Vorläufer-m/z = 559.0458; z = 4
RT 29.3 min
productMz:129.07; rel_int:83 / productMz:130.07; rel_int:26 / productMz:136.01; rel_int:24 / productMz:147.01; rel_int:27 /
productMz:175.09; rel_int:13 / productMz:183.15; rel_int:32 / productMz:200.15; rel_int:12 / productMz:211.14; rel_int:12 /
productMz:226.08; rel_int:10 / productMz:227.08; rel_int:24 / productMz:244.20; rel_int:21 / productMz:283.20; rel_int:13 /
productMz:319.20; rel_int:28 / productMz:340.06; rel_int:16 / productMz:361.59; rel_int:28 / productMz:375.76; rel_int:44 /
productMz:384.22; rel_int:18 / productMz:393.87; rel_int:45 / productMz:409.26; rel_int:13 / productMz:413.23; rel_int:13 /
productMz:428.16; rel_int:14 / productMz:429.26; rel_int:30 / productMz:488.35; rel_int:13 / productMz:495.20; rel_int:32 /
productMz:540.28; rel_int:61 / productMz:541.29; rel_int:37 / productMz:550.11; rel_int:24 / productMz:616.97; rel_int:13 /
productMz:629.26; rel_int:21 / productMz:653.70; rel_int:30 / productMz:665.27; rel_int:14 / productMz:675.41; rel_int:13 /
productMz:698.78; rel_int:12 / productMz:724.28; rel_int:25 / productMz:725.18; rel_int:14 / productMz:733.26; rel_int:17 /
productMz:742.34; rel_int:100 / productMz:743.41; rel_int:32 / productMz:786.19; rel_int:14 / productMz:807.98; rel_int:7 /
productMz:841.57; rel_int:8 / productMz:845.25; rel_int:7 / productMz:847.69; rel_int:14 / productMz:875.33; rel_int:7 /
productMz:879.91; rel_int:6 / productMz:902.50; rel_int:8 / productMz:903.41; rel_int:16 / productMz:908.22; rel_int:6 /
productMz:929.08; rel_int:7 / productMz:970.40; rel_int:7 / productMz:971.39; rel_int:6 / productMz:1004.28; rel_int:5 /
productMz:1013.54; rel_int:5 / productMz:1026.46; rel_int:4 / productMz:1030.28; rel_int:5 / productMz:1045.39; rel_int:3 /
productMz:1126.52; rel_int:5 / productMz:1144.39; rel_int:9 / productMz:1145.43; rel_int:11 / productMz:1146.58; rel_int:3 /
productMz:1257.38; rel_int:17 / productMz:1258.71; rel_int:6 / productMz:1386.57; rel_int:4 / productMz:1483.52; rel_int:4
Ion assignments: [(147.01, "y1"), (495.20, "y4"), (786.19, "y6"), (393.87, "y6++"), (1144.39, "y9"), (1257.38, "y10"), (629.26, "y10++"), (1386.57, "y11"), (1483.52, "y12"), (742.34, "y12++"), (244.20, "b2"), (540.28, "b5"), (319.20, "b6++"), (375.76, "b7++"), (724.28, "b13++"), (970.40, "b17++"), (1013.54, "y8-NH3"), (1126.52, "y9-H2O"), (902.50, "y15-H2O++"), (226.08, "b2-H2O"), (227.08, "b2-NH3"), (384.22, "a4"), (129.07, "a1 or y1-H2O"), (733.26, "y12-H2O++ or b7-NH3"), (847.69, "y14++ or b8"), (136.01, "Imm-Y")]
Candidate: RSPAKPLPELNEDYKNSFK
Posterior probability: 99%
Molecular formula: C100H157N27O31; Calculated monoisotopic mass: 2232.1539 Da; Matched intensity: 55%; Cleavages seen: 11 of 18; Measured neutral mass: 2232.154 Da

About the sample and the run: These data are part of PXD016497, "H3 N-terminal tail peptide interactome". Species of origin: Xenopus laevis. Proteolysis was carried out with trypsin. Mass spectrometer Orbitrap Fusion, fragmentation HCD. The fragment scans are low resolution (about ±0.5 m/z).